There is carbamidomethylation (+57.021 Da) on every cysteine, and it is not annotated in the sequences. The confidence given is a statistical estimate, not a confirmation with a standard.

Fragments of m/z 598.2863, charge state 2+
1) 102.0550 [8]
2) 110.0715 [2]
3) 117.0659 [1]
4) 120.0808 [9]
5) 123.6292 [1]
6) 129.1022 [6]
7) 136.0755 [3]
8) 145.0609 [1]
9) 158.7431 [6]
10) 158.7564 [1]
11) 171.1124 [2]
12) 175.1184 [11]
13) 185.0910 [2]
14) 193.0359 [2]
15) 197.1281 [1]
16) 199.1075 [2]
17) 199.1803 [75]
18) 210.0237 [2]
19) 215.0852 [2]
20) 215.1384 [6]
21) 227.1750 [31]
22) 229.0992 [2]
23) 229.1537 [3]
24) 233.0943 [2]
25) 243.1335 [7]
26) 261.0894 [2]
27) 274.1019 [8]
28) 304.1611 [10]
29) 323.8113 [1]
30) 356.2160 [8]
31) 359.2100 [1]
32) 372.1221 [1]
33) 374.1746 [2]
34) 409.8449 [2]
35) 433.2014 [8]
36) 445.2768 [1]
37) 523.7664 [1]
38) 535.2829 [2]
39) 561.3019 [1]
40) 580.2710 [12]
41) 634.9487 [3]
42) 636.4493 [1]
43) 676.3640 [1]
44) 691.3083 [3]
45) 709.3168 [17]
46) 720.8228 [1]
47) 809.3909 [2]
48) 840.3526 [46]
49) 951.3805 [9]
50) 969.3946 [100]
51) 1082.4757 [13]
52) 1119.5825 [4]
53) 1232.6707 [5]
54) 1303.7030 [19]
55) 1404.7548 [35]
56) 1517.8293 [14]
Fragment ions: y1+ +R at 175.1184, y2+ +E at 304.1611, y3+ +E at 433.2014, y4+ +F at 580.2710, y5+ +E at 709.3168, y6+ +M at 840.3526, y7+ +E at 969.3946, y8+ +L at 1082.4757, b2+ +LL at 227.1750, b3+ +E at 356.2160, y5-H2O+ at 691.3083, y7-H2O+ at 951.3805, a2+ at 199.1803, internal-LE-CO at 215.1384, internal-EM-CO at 233.0943, internal-LE at 243.1335, internal-EM at 261.0894, internal-LEM at 374.1746, imm E at 102.0550, imm F at 120.0808
Best hit: LLEMEFEER (near certain)
Mods: none; Formula: C52H82N12O18S; Theoretical neutral mass: 1194.5591 Da; Precursor error: -0.9 ppm; Intensity explained: 72%; Cleavages seen: 8 of 8; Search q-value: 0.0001; Taxon: Homo sapiens

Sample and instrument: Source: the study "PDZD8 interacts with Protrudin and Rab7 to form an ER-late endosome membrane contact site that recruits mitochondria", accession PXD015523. Sample organism: Homo sapiens. Recorded for this sample: strain: HCT116; material: cells; treatment: DSP crosslinking; extract: immunoprecipitation, on-bead tryptic digest. Peptides were generated by digestion with trypsin. Spectra from Q Exactive Plus. Peaks come from MaxQuant's processed lists, in which most multiply charged fragments are given as 1+.